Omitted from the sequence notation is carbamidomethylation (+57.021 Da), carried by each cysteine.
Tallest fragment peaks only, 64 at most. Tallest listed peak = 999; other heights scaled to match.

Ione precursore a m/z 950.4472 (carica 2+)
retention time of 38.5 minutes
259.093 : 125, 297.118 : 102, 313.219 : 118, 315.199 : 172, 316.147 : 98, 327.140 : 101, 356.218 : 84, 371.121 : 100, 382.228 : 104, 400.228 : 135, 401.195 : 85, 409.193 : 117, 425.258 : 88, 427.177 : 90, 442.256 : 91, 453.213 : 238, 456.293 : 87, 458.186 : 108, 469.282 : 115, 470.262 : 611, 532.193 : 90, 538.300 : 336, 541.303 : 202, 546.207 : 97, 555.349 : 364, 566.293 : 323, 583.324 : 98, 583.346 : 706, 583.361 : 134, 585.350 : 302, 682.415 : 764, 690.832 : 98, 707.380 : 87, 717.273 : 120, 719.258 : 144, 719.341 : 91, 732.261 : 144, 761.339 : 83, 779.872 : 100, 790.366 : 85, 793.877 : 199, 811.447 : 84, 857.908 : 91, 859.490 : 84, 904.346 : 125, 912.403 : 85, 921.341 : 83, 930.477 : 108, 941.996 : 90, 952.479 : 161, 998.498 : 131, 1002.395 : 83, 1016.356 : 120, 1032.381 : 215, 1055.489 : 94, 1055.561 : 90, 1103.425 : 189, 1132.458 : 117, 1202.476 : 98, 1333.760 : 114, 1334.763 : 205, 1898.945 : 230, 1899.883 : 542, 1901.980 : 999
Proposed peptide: LEGGLIVGQDVDDSGEEAP
How sure: 0.60
Not ruled out: none of these (0.40)
Peak identities:
mz,ion
682.415,b7
583.346,b6
470.262,b5
1899.883,precursor
555.349,a6
316.147,y3
427.177,y4-H2O

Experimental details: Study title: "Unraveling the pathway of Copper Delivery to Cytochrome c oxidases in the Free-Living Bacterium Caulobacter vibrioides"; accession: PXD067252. This sample is of Caulobacter vibrioides NA1000 origin. Digestion protease: trypsin. The instrument used was timsTOF Pro.